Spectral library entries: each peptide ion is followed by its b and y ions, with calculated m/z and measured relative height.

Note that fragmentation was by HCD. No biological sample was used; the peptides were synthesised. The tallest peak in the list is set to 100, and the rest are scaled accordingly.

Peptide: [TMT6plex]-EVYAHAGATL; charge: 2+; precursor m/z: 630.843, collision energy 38
-----
* 132.102 2 (y1)
* 233.150 12 (y2)
* 359.213 9 (b1)
* 415.224 99 (b5^2)
* 432.245 1 (y5)
* 450.742 40 (b6^2)
* 458.281 15 (b2)
* 479.253 91 (b7^2)
* 514.772 21 (b8^2)
* 565.296 3 (b9^2)
* 569.304 3 (y6)
* 621.345 32 (b3)
* 692.382 100 (b4)
* 829.441 7 (b5)
* 900.478 1 (b6)
* 957.499 1 (b7)
-----

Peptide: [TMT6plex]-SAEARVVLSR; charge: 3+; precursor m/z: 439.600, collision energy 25
-----
* 175.119 5 (y1)
* 262.151 1 (y2)
* 372.714 7 (b5^2)
* 375.235 3 (y3)
* 388.239 2 (b2)
* 400.759 100 (y7^2)
* 471.782 2 (b7^2)
* 474.303 3 (y4)
* 517.282 24 (b3)
* 528.324 3 (b8^2)
* 571.840 4 (b9^2)
* 573.372 3 (y5)
-----

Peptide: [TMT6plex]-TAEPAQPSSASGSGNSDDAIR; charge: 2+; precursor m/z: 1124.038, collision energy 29
-----
* 175.119 14 (y1)
* 288.203 1 (y2)
* 331.218 15 (b1)
* 359.240 39 (y3)
* 402.255 20 (b2)
* 474.267 31 (y4)
* 531.298 100 (b3)
* 589.294 2 (y5)
* 628.350 6 (b4)
* 676.326 2 (y6)
* 699.387 17 (b5)
* 710.819 3 (y15^2)
* 790.369 1 (y7)
* 827.446 72 (b6)
* 847.390 4 (y8)
* 858.893 8 (y18^2)
* 934.422 2 (y9)
* 991.444 6 (y10)
* 1011.531 4 (b8)
* 1078.476 9 (y11)
* 1098.563 4 (b9)
* 1149.513 6 (y12)
* 1169.600 7 (b10)
* 1236.545 6 (y13)
* 1256.632 4 (b11)
* 1313.653 3 (b12)
* 1323.577 5 (y14)
* 1400.686 3 (b13)
* 1420.630 79 (y15)
* 1457.707 1 (b14)
* 1548.688 7 (y16)
* 1571.750 2 (b15)
* 1619.726 4 (y17)
* 1716.778 62 (y18)
* 1773.809 10 (b17)
* 1845.821 7 (y19)
* 1888.836 12 (b18)
* 1916.858 7 (y20)
-----

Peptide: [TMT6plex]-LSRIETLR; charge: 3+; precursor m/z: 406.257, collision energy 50
-----
* 175.119 100 (y1)
* 288.203 13 (y2)
* 293.697 24 (b3^2)
* 343.254 44 (b1)
* 389.251 17 (y3)
* 414.761 3 (b5^2)
* 430.286 21 (b2)
* 437.759 1 (y7^2)
* 518.293 15 (y4)
* 586.387 1 (b3)
* 631.377 9 (y5)
-----

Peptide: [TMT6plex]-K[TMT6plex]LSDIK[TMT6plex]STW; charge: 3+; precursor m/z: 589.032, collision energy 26
-----
* 205.097 4 (y1)
* 294.218 7 (b1^2)
* 350.760 12 (b2^2)
* 394.276 13 (b3^2)
* 451.789 100 (b4^2)
* 508.331 12 (b5^2)
* 587.428 6 (b1)
* 686.960 11 (b6^2)
* 750.435 12 (y4)
* 781.000 8 (b8^2)
* 863.519 53 (y5)
* 902.571 7 (b4)
* 978.546 10 (y6)
* 1065.578 10 (y7)
* 1178.662 8 (y8)
-----

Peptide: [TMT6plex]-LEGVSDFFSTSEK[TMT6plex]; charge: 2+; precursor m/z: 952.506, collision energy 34
-----
* 343.254 88 (b1)
* 376.276 100 (y1)
* 472.297 89 (b2)
* 505.318 25 (y2)
* 529.318 45 (b3)
* 592.350 36 (y3)
* 628.387 51 (b4)
* 693.398 21 (y4)
* 715.419 15 (b5)
* 780.430 31 (y5)
* 830.446 72 (b6)
* 927.498 18 (y6)
* 977.514 17 (b7)
* 1074.567 34 (y7)
* 1124.583 10 (b8)
* 1189.594 8 (y8)
* 1211.615 5 (b9)
* 1276.626 18 (y9)
* 1312.662 3 (b10)
* 1375.694 3 (y10)
* 1399.694 1 (b11)
* 1432.716 8 (y11)
-----

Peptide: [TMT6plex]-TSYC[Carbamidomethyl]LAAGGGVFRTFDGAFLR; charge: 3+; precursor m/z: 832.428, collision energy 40
-----
* 175.119 66 (y1)
* 288.203 7 (y2)
* 331.218 17 (b1)
* 418.250 24 (b2)
* 435.271 3 (y3)
* 463.740 4 (y8^2)
* 506.309 3 (y4)
* 563.330 100 (y5)
* 581.313 24 (b3)
* 615.325 1 (y10^2)
* 678.357 7 (y6)
* 741.344 41 (b4)
* 750.391 2 (y14^2)
* 785.406 3 (b13^2)
* 785.910 4 (y15^2)
* 821.428 6 (y16^2)
* 825.425 10 (y7)
* 854.428 21 (b5)
* 877.970 3 (y17^2)
* 909.464 4 (b15^2)
* 925.465 20 (b6)
* 926.473 27 (y8)
* 957.986 5 (y18^2)
* 966.977 17 (b16^2)
* 995.488 11 (b17^2)
* 996.502 16 (b7)
* 1031.007 8 (b18^2)
* 1039.517 3 (y19^2)
* 1053.524 4 (b8)
* 1083.033 5 (y20^2)
* 1104.541 3 (b19^2)
* 1110.545 4 (b9)
* 1161.083 5 (b20^2)
* 1167.567 9 (b10)
* 1266.635 3 (b11)
-----

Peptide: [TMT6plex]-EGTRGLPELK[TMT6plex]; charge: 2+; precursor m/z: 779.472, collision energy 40
-----
* 359.213 31 (b1)
* 376.276 100 (y1)
* 416.234 8 (b2)
* 489.360 55 (y2)
* 517.282 12 (b3)
* 535.296 15 (b8^2)
* 571.858 5 (y8^2)
* 600.369 57 (y9^2)
* 618.402 6 (y3)
* 673.383 30 (b4)
* 715.455 94 (y4)
* 730.405 15 (b5)
* 828.539 8 (y5)
* 843.489 19 (b6)
* 885.561 32 (y6)
* 1069.584 57 (b8)
* 1182.668 21 (b9)
-----